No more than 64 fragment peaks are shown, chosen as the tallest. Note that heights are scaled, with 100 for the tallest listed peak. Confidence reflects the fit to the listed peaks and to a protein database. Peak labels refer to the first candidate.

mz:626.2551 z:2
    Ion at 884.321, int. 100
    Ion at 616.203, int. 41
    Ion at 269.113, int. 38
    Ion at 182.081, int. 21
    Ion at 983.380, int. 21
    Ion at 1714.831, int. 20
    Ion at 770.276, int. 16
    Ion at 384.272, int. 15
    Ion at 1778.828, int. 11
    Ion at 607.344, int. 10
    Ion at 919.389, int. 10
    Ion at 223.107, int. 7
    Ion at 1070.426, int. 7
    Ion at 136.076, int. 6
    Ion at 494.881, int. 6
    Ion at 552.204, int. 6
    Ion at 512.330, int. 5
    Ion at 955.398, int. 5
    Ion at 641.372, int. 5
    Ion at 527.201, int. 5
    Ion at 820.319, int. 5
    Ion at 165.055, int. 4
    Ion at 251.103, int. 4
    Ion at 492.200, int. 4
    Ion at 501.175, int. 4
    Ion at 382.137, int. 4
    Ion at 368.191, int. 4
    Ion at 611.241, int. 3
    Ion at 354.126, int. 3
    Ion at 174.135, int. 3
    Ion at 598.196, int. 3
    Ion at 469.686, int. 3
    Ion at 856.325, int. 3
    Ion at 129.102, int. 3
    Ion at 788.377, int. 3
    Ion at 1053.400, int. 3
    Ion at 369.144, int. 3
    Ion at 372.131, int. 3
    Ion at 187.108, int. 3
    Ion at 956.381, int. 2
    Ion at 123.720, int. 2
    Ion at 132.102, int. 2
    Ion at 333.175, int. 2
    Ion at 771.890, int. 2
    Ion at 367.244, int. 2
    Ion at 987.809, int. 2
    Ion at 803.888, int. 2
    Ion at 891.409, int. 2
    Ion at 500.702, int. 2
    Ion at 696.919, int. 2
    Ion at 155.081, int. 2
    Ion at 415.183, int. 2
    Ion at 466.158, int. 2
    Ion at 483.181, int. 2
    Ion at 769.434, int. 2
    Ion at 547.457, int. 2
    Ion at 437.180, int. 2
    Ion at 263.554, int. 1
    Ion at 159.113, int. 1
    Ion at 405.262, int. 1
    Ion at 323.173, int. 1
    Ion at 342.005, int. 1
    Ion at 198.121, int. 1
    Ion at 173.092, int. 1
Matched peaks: 136.076 is imm Y | 155.081 is internal PG | 159.113 is internal VS-CO | 182.081 is y1 | 187.108 is internal VS | 251.103 is y2-H2O | 269.113 is y2 | 354.126 is b3-H2O | 368.191 is internal PGNV | 372.131 is b3 | 382.137 is internal HED | 437.180 is b4-CH4SO | 492.200 is b9(2+) | 500.702 is y9-NH3(2+) | 501.175 is b4 | 527.201 is b10-NH3(2+) | 552.204 is b5-CH4SO | 598.196 is b5-H2O | 616.203 is b5 | 770.276 is b7 | 820.319 is b8-CH4SO | 856.325 is a8 | 884.321 is b8 | 919.389 is b9-CH4SO | 955.398 is a9 | 983.380 is b9 | 1053.400 is b10-NH3 | 1070.426 is b10
Rank 1: M(ox)SHEDPGNVSY
Confidence: confident
Other candidates: none
Mods: oxidation on M1
Elemental formula: C51H74N14O21S
Monoisotopic mass: 1250.4874 Da
Precursor error: +6.6 ppm
Explained intensity: 70%
Cleavages seen: 7 of 10
Protein's organism: Homo sapiens
Order taken from the database: M1-H3, P6-G7

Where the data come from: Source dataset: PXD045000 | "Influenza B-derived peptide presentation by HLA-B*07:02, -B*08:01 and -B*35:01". The sample under study is from Homo sapiens. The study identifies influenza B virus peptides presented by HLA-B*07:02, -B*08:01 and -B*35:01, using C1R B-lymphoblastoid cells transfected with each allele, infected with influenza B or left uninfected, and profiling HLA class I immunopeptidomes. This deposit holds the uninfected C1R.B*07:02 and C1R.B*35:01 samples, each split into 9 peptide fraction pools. Experimental condition: strain: C1R.B*35:01; material: B-lymphoblastoid cells; genotype: transfected with HLA-B*35:01; treatment: uninfected; extract: HLA class I peptides immunopurified with W6/32 antibody; fraction: pool 9. A protease was not used on the sample before the peptides were measured. These spectra were measured on Q Exactive.